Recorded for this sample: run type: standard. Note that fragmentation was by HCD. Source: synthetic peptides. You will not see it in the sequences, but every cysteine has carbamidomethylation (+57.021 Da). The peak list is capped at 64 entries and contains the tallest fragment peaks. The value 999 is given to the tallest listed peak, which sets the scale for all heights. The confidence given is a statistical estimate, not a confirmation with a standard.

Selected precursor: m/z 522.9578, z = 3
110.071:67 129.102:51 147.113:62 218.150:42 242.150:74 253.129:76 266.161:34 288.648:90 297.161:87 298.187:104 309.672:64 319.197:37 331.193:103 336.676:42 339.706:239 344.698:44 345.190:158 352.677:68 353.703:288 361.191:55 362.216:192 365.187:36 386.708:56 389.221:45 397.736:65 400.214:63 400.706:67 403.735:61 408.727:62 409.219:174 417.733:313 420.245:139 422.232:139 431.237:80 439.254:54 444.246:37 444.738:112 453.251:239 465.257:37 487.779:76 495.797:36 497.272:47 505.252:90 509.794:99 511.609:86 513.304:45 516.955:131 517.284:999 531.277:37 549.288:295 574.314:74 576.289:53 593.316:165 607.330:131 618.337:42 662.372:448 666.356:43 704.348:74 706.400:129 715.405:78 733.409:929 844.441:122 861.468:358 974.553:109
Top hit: HKQAQLQALETTAK, confident, 99%
Calculated monoisotopic mass: 1565.8526 Da
Precursor error: -0.6 ppm
Intensity explained: 77%
Cleavages seen: 12 of 13
Observed mass: 1565.852 Da
Order not shown by the fragments: Q3-A4
Assignments:
110.071 → imm H
129.102 → y(1)-H2O
147.113 → y(1)
218.150 → y(2)
242.150 → internal QL
266.161 → b(2)
288.648 → b(5)-NH3++
297.161 → b(5)++
319.197 → y(3)
344.698 → b(6)-H2O++
345.190 → b(6)-NH3++
353.703 → b(6)++
408.727 → b(7)-H2O++
409.219 → b(7)-NH3++
417.733 → b(7)++
420.245 → y(4)
422.232 → y(8)-H2O++
431.237 → y(8)++
444.246 → b(8)-H2O++
444.738 → b(8)-NH3++
453.251 → b(8)++
465.257 → b(4)
487.779 → y(9)++
509.794 → b(9)++
516.955 → prec-H2O+++
517.284 → prec-NH3+++
531.277 → y(5)-H2O
549.288 → y(5)
574.314 → b(10)++
576.289 → b(5)-NH3
593.316 → b(5)
662.372 → y(6)
666.356 → b(12)-H2O++
706.400 → b(6)
715.405 → y(13)++
733.409 → y(7)
844.441 → y(8)-NH3
861.468 → y(8)
974.553 → y(9)